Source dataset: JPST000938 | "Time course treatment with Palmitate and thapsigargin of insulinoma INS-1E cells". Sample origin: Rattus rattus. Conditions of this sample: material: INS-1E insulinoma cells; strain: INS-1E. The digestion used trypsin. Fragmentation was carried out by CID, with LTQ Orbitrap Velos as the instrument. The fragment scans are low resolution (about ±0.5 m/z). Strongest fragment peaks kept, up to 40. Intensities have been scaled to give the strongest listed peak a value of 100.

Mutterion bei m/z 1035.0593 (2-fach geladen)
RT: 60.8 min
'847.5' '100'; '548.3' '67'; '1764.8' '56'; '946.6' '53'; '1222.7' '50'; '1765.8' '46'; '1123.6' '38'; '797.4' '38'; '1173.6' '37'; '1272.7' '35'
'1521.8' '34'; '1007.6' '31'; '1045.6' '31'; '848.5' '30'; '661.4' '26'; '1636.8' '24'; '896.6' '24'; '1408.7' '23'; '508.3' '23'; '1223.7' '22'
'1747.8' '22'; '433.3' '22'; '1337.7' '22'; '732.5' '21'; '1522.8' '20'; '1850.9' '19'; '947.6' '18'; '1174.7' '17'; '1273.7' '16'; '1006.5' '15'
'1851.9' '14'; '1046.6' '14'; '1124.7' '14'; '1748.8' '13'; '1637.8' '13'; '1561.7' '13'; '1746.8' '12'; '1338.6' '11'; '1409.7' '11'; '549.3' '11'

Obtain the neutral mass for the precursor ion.
2068.104 Da, found by subtracting 1.00728 from the m/z and multiplying the difference by 2.

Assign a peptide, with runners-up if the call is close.
1. [+304.2054]-QDLADVVQVC[+57.0215]EGK[+304.2054]: 99%

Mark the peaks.
508.3 -> y2, 797.4 -> y4, 896.6 -> y5, 1123.6 -> y7, 1222.7 -> y8, 1337.7 -> y9, 1408.7 -> y10, 1521.8 -> y11, 1636.8 -> y12, 433.3 -> b1, 548.3 -> b2, 661.4 -> b3, 732.5 -> b4, 847.5 -> b5, 946.6 -> b6, 1045.6 -> b7, 1173.6 -> b8, 1272.7 -> b9, 1561.7 -> b11, 1006.5 -> y6-H2O, 1007.6 -> y6-NH3, 549.3 -> b2 13C, 848.5 -> b5 13C, 947.6 -> b6 13C, 1046.6 -> b7 13C, 1124.7 -> y7 13C, 1174.7 -> b8 13C, 1223.7 -> y8 13C, 1273.7 -> b9 13C, 1338.6 -> y9 13C, 1409.7 -> y10 13C, 1522.8 -> y11 13C, 1637.8 -> y12 13C

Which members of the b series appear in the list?
b1, b2, b3, b4, b5, b6, b7, b8, b9 and b11.

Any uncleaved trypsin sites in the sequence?
The peptide contains none.